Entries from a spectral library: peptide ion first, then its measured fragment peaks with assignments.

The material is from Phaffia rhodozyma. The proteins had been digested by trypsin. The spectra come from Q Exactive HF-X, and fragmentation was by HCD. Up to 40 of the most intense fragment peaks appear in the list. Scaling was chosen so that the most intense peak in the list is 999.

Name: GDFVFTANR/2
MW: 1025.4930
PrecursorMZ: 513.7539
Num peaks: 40
110.0714 31
120.0809 997 imm. F
129.1023 91
173.0555 42 b2
175.1188 113 y1
184.0733 174
199.1804 165
217.1335 56
219.1490 165 int. FV-CO
227.1755 43
232.1403 131
245.1284 33
247.1439 55 int. FV
272.1355 46 y2-NH3
274.1186 46
292.1287 45 a3
302.1139 38 b3-H2O
320.1237 355 b3
339.2018 51
347.1674 39
360.1982 78 y3
368.2286 190
373.1867 77
391.1979 44 a4
419.1930 37 b4
428.2249 47
461.2462 300 y4
478.2754 35
495.2454 33
496.2871 117
589.2939 38
590.3034 71 y5-H2O
591.2872 45 y5-NH3
608.3146 999 y5
621.3129 67
707.3829 243 y6
768.3807 52
781.4744 80
854.4472 40 y7
897.4222 45
Estimated probability: 99%

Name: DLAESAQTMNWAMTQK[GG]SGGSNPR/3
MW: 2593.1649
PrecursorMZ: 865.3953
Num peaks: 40
159.0915 77 imm. W
175.1189 105 y1
201.0868 362 int. AE
201.1231 893 a2
229.1181 999 b2
231.1161 85
270.1078 106 int. AES-H2O
272.1714 307 y2
288.1186 129 int. AES
300.1549 449 b3
369.1765 92
429.1954 156 b4
498.2183 77 b5-H2O
530.2679 84 y5
543.3252 130
573.2844 90 y10²⁺
587.2896 246 y6
638.8048 77 y11²⁺
674.3213 608 y7
757.9066 155
759.4175 91
767.3671 138 y13²⁺
890.3997 78
916.4580 242 y8
931.9228 74 y16-NH3²⁺
940.4258 113 y16²⁺
995.9481 76
1039.5878 85
1040.5912 214
1041.5941 387
1044.5187 120 y9
1083.4904 90 y19²⁺
1145.5658 371 y10
1155.6306 92
1156.6366 110
1276.6040 284 y11
1347.6421 287 y12
1533.7267 118 y13
1647.7618 88 y14
2308.0627 85
Estimated probability: 99%